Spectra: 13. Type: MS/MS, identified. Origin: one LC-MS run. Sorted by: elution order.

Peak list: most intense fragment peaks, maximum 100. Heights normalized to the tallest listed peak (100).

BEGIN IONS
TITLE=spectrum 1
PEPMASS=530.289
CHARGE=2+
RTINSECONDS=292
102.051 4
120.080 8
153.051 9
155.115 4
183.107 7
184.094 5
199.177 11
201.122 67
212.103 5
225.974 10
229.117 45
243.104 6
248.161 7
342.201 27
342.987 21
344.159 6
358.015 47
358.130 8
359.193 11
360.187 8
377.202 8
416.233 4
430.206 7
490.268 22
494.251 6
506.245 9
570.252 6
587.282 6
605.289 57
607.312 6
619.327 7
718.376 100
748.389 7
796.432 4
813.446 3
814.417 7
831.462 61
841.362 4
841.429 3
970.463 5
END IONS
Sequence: DLLIDNQTK
Confidence: very strong, 98%
Molecular formula: C45H78N12O17
Calculated mass: 1058.5608 Da
Matched intensity: 66%
Bonds covered: 5 of 8
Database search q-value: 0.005
Identified fragments: y6 = 718.376 | a2 = 201.122 | y7 = 831.462 | y5 = 605.289 | b2 = 229.117 | b3 = 342.201 | y4 = 490.268 | y3-NH3 = 359.193 | y2 = 248.161 | y7-NH3 = 814.417 | internal NQT = 344.159 | y5-H2O = 587.282 | y7 2+ = 416.233 | y7-H2O = 813.446

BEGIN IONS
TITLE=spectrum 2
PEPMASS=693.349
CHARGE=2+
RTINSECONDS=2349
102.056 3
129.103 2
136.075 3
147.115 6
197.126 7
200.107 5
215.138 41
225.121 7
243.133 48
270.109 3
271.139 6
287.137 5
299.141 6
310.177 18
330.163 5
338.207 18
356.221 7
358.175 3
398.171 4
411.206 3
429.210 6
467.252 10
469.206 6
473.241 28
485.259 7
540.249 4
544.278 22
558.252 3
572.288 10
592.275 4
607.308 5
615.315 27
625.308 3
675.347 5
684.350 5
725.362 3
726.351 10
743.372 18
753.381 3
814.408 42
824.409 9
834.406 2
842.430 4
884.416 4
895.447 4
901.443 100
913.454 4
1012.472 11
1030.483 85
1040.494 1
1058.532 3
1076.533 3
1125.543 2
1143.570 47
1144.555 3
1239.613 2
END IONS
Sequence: ELLESAQAAYYK
Confidence: very strong, 99%
Molecular formula: C63H96N14O21
Calculated mass: 1384.6874 Da
Matched intensity: 91%
Bonds covered: 10 of 11
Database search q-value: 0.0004
Identified fragments: y8 = 901.443 | y9 = 1030.483 | b2 = 243.133 | y10 = 1143.570 | y7 = 814.408 | a2 = 215.138 | y3 = 473.241 | y5 = 615.315 | y4 = 544.278 | y2 = 310.177 | y6 = 743.372 | b3-H2O = 338.207 | y9-H2O = 1012.472 | b5 = 572.288 | b4-H2O = 467.252 | y6-NH3 = 726.351 | b8-H2O = 824.409 | b3 = 356.221 | b2-H2O = 225.121 | b4 = 485.259 | internal AQA = 271.139 | internal AAYY = 469.206 | y1 = 147.115 | internal SAQ = 287.137 | prec-H2O 2+ = 684.350 | b9-H2O = 895.447 | b8 = 842.430 | y8-NH3 = 884.416 | internal AYY = 398.171 | b9 = 913.454 | imm. Y = 136.075 | internal SAQA = 358.175 | b10-H2O = 1058.532 | b7-H2O = 753.381 | a1 = 102.056 | b6-H2O = 625.308 | b10 = 1076.533 | b11 = 1239.613 | y1-H2O = 129.103 | y10-H2O = 1125.543

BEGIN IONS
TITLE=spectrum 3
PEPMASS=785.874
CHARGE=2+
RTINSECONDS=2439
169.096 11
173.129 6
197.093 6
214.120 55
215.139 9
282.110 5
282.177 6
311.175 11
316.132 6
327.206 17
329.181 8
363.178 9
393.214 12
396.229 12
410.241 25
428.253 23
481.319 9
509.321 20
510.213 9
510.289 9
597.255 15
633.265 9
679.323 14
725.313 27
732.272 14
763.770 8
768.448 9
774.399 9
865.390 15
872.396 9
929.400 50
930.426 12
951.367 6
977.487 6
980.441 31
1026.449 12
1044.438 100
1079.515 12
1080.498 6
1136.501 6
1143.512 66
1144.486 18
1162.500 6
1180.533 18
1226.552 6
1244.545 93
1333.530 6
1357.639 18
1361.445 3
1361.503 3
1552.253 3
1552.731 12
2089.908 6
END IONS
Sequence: VNITVDGFQSM[Oxidation]SEK
Confidence: very strong, 99%
Molecular formula: C66H107N17O25S
Calculated mass: 1569.7345 Da
Matched intensity: 67%
Bonds covered: 9 of 13
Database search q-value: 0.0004
Identified fragments: y9 = 1044.438 | y11 = 1244.545 | y10 = 1143.512 | b2 = 214.120 | y8 = 929.400 | y9-CH4SO = 980.441 | y6 = 725.313 | b4-H2O = 410.241 | b4 = 428.253 | b5-H2O = 509.321 | y12 = 1357.639 | b3 = 327.206 | y5 = 597.255 | y12 2+ = 679.323 | internal IT = 215.139 | y4 = 510.213 | b5-NH3 = 510.289 | y7 = 872.396 | b2-NH3 = 197.093 | y11-H2O = 1226.552

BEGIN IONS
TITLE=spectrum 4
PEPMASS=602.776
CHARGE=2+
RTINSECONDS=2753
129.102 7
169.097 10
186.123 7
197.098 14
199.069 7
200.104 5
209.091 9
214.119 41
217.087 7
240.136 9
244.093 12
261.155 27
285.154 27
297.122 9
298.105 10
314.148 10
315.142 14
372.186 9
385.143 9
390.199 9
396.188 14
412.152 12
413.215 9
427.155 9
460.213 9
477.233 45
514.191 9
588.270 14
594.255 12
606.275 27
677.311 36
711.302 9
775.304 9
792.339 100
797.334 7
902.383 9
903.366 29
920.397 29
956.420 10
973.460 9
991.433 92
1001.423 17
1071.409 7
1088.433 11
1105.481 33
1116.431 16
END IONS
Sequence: VNAQDAESENK
Confidence: very strong, 99%
Molecular formula: C47H77N15O22
Calculated mass: 1203.5368 Da
Matched intensity: 71%
Bonds covered: 9 of 10
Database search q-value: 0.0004
Identified fragments: y7 = 792.339 | y9 = 991.433 | y4 = 477.233 | b2 = 214.119 | y6 = 677.311 | y10 = 1105.481 | y8 = 920.397 | y8-NH3 = 903.366 | y2 = 261.155 | b3 = 285.154 | y5 = 606.275 | b4-NH3 = 396.188 | internal QD = 244.093 | internal NAQ = 314.148 | y3-H2O = 372.186 | y3 = 390.199 | b4 = 413.215 | b7-NH3 = 711.302 | y8-H2O = 902.383 | y1-H2O = 129.102 | a2 = 186.123 | internal AQ = 200.104

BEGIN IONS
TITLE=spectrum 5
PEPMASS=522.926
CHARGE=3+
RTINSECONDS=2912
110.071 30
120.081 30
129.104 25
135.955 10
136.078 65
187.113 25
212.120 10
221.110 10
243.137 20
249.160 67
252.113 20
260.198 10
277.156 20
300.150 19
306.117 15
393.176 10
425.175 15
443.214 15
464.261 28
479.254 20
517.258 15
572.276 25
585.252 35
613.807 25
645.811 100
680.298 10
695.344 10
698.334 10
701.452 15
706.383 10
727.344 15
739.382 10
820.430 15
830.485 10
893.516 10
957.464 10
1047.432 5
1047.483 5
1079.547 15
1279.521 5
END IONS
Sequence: LYFGEHNIEGM[Oxidation]LK
Confidence: very strong, 99%
Molecular formula: C71H107N17O21S
Calculated mass: 1565.7548 Da
Matched intensity: 62%
Bonds covered: 8 of 12
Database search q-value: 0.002
Identified fragments: y11 2+ = 645.811 | a2 = 249.160 | imm. Y = 136.078 | imm. F = 120.081 | imm. H = 110.071 | y4 = 464.261 | y10 2+ = 572.276 | y1-H2O = 129.104 | b2 = 277.156 | y8 2+ = 479.254 | y10-CH4SO = 1079.547 | prec-NH3 3+ = 517.258 | y12 2+ = 727.344 | y7 = 820.430 | y2 = 260.198 | y12-CH4SO 2+ = 695.344 | y6 = 706.383 | y8 = 957.464

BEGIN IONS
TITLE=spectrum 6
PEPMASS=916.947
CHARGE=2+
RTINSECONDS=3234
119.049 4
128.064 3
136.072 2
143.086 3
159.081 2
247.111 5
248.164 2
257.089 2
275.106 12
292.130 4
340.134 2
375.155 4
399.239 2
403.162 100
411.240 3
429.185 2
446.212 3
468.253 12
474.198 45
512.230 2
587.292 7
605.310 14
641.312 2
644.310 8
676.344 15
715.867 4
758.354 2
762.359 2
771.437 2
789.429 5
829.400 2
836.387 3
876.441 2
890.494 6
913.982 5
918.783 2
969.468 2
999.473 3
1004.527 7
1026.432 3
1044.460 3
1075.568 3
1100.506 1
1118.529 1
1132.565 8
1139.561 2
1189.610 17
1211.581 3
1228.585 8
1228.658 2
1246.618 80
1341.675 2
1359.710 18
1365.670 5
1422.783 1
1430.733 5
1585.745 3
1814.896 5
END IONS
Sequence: [Gln->pyro-Glu]-QYQALGGGANTIAHGYTK
Confidence: very strong, 99%
Molecular formula: C81H121N23O26
Calculated mass: 1831.8853 Da
Matched intensity: 86%
Bonds covered: 14 of 17
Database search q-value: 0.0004
Identified fragments: b3 = 403.162 | y13 = 1246.618 | b4 = 474.198 | y14 = 1359.710 | y12 = 1189.610 | y6 = 676.344 | y5 = 605.310 | b2 = 275.106 | y4 = 468.253 | y11 = 1132.565 | b6 = 644.310 | b13 = 1228.585 | y9 = 1004.527 | b5 = 587.292 | y8 = 890.494 | y15 = 1430.733 | a2 = 247.111 | y7 = 789.429 | b14 = 1365.670 | internal YQ = 292.130 | y15 2+ = 715.867 | y10 = 1075.568 | b11 = 1044.460 | b13-NH3 = 1211.581 | b16 = 1585.745 | b9 = 829.400 | b2-H2O = 257.089 | y2 = 248.164 | b8 = 758.354 | b12-H2O = 1139.561 | y14-H2O = 1341.675

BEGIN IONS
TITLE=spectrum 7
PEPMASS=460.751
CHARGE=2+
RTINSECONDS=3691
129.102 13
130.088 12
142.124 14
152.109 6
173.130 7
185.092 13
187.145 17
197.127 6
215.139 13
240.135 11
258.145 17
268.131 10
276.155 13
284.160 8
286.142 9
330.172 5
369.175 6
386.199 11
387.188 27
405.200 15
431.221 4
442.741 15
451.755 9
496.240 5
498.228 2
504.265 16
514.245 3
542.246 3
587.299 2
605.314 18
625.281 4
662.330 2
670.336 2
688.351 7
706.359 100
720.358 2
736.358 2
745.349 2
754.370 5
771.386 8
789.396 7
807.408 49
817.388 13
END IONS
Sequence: LTTTVEEK
Confidence: very strong, 99%
Molecular formula: C39H69N9O16
Calculated mass: 919.4862 Da
Matched intensity: 65%
Bonds covered: 6 of 7
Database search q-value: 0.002
Identified fragments: y6 = 706.359 | y7 = 807.408 | y3-H2O = 387.188 | y5 = 605.314 | y2-H2O = 258.145 | a2 = 187.145 | y4 = 504.265 | y3 = 405.200 | b2 = 215.139 | y2 = 276.155 | y1-H2O = 129.102 | y1-NH3 = 130.088 | y7-H2O = 789.396 | y6-H2O = 688.351 | b2-H2O = 197.127 | y5-H2O = 587.299

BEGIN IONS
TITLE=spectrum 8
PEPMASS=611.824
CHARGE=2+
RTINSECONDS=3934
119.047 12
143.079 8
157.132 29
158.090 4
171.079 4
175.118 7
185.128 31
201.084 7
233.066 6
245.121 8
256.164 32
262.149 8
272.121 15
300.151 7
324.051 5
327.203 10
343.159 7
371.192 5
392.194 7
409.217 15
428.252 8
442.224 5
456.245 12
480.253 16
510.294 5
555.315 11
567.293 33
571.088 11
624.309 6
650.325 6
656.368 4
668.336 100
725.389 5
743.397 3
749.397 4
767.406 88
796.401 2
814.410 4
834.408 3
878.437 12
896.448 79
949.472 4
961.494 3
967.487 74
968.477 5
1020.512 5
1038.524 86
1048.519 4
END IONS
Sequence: ALAAEVTSAFSR
Confidence: very strong, 99%
Molecular formula: C53H87N15O18
Calculated mass: 1221.6354 Da
Matched intensity: 86%
Bonds covered: 10 of 11
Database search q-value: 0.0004
Identified fragments: y6 = 668.336 | y7 = 767.406 | y10 = 1038.524 | y8 = 896.448 | y9 = 967.487 | y5 = 567.293 | b3 = 256.164 | b2 = 185.128 | a2 = 157.132 | y4 = 480.253 | y3 = 409.217 | y8-H2O = 878.437 | b5 = 456.245 | b6 = 555.315 | b4 = 327.203 | y2 = 262.149 | a5 = 428.252 | y2-NH3 = 245.121 | y1 = 175.118 | y3-NH3 = 392.194 | y6-H2O = 650.325 | y10-H2O = 1020.512 | internal AAEV = 371.192 | b8-H2O = 725.389 | y7-H2O = 749.397 | b7 = 656.368 | b11 = 1048.519 | y1-NH3 = 158.090 | y9-H2O = 949.472 | b8 = 743.397 | b10 = 961.494

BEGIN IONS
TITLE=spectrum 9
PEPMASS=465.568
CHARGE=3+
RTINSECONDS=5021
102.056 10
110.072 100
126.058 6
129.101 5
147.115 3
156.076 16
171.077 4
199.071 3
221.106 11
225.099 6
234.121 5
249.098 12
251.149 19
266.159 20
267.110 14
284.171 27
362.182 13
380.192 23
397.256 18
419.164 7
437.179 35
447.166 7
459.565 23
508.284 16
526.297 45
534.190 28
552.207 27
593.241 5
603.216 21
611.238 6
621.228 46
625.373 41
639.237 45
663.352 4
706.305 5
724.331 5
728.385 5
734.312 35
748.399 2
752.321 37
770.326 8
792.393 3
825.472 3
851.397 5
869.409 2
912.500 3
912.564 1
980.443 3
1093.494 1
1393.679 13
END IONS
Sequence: ESEHSSLVELHK
Confidence: very strong, 99%
Molecular formula: C59H95N17O22
Calculated mass: 1393.6838 Da
Matched intensity: 66%
Bonds covered: 7 of 11
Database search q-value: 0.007
Identified fragments: imm. H = 110.072 | y4 = 526.297 | b6-H2O = 639.237 | y5 = 625.373 | b7-H2O = 752.321 | b5-H2O = 552.207 | y2 = 284.171 | prec-H2O 3+ = 459.565 | internal ELH = 380.192 | y2-H2O = 266.159 | internal LH = 251.149 | y3 = 397.256 | y4-H2O = 508.284 | internal EH = 267.110 | internal ELH-H2O = 362.182 | internal EH-H2O = 249.098 | a1 = 102.056 | b7 = 770.326 | internal HS = 225.099 | b8-H2O = 851.397 | y1-H2O = 129.101 | y1 = 147.115 | b2-H2O = 199.071 | b9-H2O = 980.443 | y8 = 912.500 | y7 = 825.472 | b8 = 869.409

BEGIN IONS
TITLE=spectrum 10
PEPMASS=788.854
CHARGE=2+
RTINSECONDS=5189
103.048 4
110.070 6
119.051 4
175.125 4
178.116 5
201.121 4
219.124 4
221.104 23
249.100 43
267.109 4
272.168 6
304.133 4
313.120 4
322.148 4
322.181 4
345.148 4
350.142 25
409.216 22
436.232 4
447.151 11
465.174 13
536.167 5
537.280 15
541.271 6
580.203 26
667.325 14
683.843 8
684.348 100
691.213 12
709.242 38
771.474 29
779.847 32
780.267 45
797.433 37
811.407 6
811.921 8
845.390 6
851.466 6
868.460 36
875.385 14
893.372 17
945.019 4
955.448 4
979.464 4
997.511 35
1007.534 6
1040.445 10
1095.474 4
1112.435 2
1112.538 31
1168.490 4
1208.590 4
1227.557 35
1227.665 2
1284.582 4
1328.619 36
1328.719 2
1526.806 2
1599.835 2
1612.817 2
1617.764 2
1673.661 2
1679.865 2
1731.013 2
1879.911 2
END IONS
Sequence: [Gln->pyro-Glu]-QHTDDEAIFQSFR
Confidence: very strong, 99%
Molecular formula: C69H97N19O24
Calculated mass: 1575.6954 Da
Matched intensity: 75%
Bonds covered: 10 of 12
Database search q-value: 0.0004
Identified fragments: y5 = 684.348 | b7 = 780.267 | b2 = 249.100 | b6 = 709.242 | y6 = 797.433 | y7 = 868.460 | y11 = 1328.619 | y8 = 997.511 | y10 = 1227.557 | prec-H2O 2+ = 779.847 | y9 = 1112.538 | b5 = 580.203 | b3 = 350.142 | a2 = 221.104 | y3 = 409.216 | b8 = 893.372 | y4 = 537.280 | y5-NH3 = 667.325 | b4 = 465.174 | b9 = 1040.445 | imm. H = 110.070 | b10 = 1168.490 | a3 = 322.148 | y2 = 322.181

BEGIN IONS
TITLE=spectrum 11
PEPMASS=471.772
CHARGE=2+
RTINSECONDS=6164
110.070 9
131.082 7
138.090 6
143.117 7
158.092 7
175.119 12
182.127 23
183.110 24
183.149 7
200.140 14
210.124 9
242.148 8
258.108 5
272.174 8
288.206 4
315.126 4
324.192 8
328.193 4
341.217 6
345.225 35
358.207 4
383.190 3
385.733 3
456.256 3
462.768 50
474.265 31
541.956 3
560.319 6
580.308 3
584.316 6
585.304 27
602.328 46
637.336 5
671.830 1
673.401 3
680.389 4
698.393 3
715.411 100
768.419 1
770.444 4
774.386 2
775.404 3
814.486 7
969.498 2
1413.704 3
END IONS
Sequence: QVLQEGLR
Confidence: very strong, 99%
Molecular formula: C40H71N13O13
Calculated mass: 941.5294 Da
Matched intensity: 75%
Bonds covered: 7 of 7
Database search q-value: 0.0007
Identified fragments: y6 = 715.411 | prec-H2O 2+ = 462.768 | y5 = 602.328 | y3 = 345.225 | y4 = 474.265 | y5-NH3 = 585.304 | a2 = 200.140 | y1 = 175.119 | b2-H2O = 210.124 | internal LQ = 242.148 | b3-NH3 = 324.192 | y1-NH3 = 158.092 | y7 = 814.486 | y5-H2O = 584.316 | b3 = 341.217 | internal QE = 258.108 | b6-H2O = 637.336 | y3-NH3 = 328.193 | y6 2+ = 358.207 | y2 = 288.206 | y4-H2O = 456.256 | b5-H2O = 580.308 | y6-NH3 = 698.393 | b7 = 768.419

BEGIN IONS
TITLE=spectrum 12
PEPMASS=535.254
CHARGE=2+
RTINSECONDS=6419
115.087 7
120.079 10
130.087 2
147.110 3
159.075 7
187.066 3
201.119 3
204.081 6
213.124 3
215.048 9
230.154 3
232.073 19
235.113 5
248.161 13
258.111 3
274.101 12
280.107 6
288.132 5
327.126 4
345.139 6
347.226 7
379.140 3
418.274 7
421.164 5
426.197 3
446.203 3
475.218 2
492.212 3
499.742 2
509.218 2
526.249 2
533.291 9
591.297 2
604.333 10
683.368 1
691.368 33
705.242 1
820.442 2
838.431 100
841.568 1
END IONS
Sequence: AC[Carbamidomethyl]FSADAVTK
Confidence: very strong, 99%
Molecular formula: C45H72N12O16S
Calculated mass: 1068.4910 Da
Matched intensity: 75%
Bonds covered: 9 of 9
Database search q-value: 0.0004
Identified fragments: y8 = 838.431 | y7 = 691.368 | b2 = 232.073 | y2 = 248.161 | y6 = 604.333 | imm. F = 120.079 | y5 = 533.291 | internal SA = 159.075 | y3 = 347.226 | y4 = 418.274 | a2 = 204.081 | internal SADA = 345.139 | b3 = 379.140 | y2-H2O = 230.154 | internal ADA = 258.111 | y1 = 147.110 | y1-NH3 = 130.087 | y9 2+ = 499.742 | prec-H2O 2+ = 526.249

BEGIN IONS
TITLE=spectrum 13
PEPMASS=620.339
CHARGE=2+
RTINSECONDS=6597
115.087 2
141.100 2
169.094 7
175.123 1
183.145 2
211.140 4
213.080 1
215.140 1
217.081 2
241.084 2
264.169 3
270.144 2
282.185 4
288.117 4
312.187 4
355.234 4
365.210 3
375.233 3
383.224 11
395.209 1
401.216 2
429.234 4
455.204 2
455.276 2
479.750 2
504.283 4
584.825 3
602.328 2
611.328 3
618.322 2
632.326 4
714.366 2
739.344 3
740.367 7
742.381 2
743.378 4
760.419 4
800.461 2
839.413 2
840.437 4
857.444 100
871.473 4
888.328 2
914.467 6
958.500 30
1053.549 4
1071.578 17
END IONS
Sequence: APLTPQQESLR
Confidence: very strong, 99%
Molecular formula: C53H90N16O18
Calculated mass: 1238.6619 Da
Matched intensity: 77%
Bonds covered: 7 of 10
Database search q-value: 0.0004
Identified fragments: y7 = 857.444 | y8 = 958.500 | y9 = 1071.578 | b4 = 383.224 | b2 = 169.094 | b3 = 282.185 | y7 2+ = 429.234 | y5 = 632.326 | y9-H2O = 1053.549 | a4 = 355.234 | y4 = 504.283 | y6-NH3 = 743.378 | y7-NH3 = 840.437 | y10 2+ = 584.825 | b3-H2O = 264.169 | y3 = 375.233 | prec-H2O 2+ = 611.328 | a2 = 141.100 | internal ES = 217.081 | y8 2+ = 479.750 | y6-H2O = 742.381 | internal LT = 215.140

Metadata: The origin of the sample is Arabidopsis thaliana. Subclass I SnRK2-GFP or GFP-only expressing Arabidopsis seedlings were treated with mannitol and immunoprecipitated with anti-GFP beads to find interacting proteins. Identified by LC-MS/MS, with GFP-only plants as the control for nonspecific binders. Conditions of this sample: material: seedlings, GFP immunoprecipitate; extract: anti-GFP co-immunoprecipitation. Proteolysis was carried out with trypsin. Run on TripleTOF 5600.